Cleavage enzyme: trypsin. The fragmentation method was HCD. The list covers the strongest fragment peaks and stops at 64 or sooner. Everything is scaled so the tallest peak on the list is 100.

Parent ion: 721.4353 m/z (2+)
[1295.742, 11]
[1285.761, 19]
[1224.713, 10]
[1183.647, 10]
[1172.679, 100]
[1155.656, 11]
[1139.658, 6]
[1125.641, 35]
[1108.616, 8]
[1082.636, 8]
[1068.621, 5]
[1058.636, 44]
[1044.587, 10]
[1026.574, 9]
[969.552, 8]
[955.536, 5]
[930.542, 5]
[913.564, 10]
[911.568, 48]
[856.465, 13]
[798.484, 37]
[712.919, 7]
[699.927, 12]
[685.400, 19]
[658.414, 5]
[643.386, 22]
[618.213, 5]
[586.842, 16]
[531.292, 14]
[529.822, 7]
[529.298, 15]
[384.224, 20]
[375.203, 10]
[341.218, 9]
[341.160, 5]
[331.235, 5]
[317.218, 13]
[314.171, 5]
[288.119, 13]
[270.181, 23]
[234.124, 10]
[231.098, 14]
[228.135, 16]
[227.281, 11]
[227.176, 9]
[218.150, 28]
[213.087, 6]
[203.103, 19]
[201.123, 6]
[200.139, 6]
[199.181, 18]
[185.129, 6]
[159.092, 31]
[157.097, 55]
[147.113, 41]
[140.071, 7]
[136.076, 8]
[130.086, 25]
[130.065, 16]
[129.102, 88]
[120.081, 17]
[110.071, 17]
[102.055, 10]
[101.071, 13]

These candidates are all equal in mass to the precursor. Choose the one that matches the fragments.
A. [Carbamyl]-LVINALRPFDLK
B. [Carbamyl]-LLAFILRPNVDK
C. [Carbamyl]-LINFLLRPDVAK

[Carbamyl]-LINFLLRPDVAK, candidate C.

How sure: high
Marked peaks:
| m/z | ion |
|---|---|
| 147.11 | y1 |
| 218.15 | y2 |
| 317.22 | y3 |
| 529.30 | y5 |
| 685.40 | y6 |
| 798.48 | y7 |
| 911.57 | y8 |
| 1058.64 | y9 |
| 529.82 | y9(2+) |
| 1172.68 | y10 |
| 586.84 | y10(2+) |
| 1285.76 | y11 |
| 643.39 | y11(2+) |
| 157.10 | b1 |
| 270.18 | b2 |
| 384.22 | b3 |
| 531.29 | b4 |
| 913.56 | b7 |
| 1125.64 | b9 |
| 1224.71 | b10 |
| 1295.74 | b11 |
| 130.09 | y1-17 |
| 200.14 | y2-18 |
| 201.12 | y2-17 |
| 1155.66 | y10-17 |
| 1108.62 | b9-17 |
| 129.10 | a1 |
| 712.92 | prec-17(2+) |
| 199.18 | int(LL-28) |
| 213.09 | int(PD) |
| 227.18 | int(LL) |
| 228.14 | int(IN) |
| 375.20 | int(INF) |
| 120.08 | F immonium |